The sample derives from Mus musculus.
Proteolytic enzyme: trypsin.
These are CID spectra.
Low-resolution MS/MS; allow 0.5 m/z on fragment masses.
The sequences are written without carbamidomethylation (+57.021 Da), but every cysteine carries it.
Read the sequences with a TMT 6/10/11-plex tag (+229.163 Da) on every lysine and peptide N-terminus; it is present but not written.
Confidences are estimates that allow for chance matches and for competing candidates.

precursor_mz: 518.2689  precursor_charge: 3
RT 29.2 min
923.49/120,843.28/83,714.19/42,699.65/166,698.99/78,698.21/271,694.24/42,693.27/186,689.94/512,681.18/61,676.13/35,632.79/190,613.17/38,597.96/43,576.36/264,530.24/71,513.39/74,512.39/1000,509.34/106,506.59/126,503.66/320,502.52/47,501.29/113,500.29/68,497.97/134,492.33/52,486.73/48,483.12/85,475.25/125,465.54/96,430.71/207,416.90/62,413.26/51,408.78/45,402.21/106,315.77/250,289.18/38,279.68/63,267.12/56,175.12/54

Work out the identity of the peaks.
175.12 (y1 +R), 289.18 (y2 +N), 402.21 (y3 +L), 530.24 (y4 +Q), 693.27 (y5 +Y), 923.49 (y7 +TE), 597.96 (y9^2 +RD), 315.77 (b3^2 +ERD), 430.71 (b5^2 +TE), 576.36 (b7^2 +YQ), 632.79 (b8^2 +L), 689.94 (b9^2 +N), 503.66 (b6-H2O^2 or b6-NH3^2), 694.24 (y5 isotope)

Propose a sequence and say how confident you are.
1. ERDTEYQLNR: near certain, 99%

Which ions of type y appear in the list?
y1, y2, y3, y4, y5, y7 and y9.

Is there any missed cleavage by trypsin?
The chain stayed uncut after R2, which makes 1.

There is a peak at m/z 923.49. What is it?
m/z 923.49 = y7; the last 7 residues (TEYQLNR), charge 1+.